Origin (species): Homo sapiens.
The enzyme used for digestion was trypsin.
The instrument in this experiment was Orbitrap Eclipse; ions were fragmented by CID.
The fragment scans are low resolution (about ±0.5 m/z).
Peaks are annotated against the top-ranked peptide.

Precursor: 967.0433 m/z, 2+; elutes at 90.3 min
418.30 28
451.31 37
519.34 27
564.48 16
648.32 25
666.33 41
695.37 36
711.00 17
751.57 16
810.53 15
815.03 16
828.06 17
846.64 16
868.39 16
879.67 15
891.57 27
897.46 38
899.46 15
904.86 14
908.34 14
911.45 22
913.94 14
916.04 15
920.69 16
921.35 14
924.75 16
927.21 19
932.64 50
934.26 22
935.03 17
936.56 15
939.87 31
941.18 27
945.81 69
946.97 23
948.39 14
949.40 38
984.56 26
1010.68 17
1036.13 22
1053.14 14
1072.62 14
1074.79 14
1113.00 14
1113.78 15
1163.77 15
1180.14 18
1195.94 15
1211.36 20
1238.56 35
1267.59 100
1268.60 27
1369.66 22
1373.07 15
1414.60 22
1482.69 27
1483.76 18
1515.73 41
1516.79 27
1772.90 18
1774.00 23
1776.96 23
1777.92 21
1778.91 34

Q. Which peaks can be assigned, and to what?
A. 451.31 (y1 +K(tmtpro)), 564.48 (y2 +I), 695.37 (y3 +M), 810.53 (y4 +D), 897.46 (y5 +S), 1010.68 (y6 +I), 1267.59 (y8 +PC(cam)), 1414.60 (y9 +F), 1515.73 (y10 +T), 418.30 (b1 +(tmtpro)-I), 519.34 (b2 +T), 666.33 (b3 +F), 1238.56 (b8), 1369.66 (b9 +M), 1482.69 (b10 +I), 648.32 (b3-H2O), 1268.60 (y8 M+1), 1483.76 (b10 M+1), 1516.79 (y10 M+1)

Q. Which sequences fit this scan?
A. (tmtpro)-ITFPC(cam)ISDMIK(tmtpro) 0.99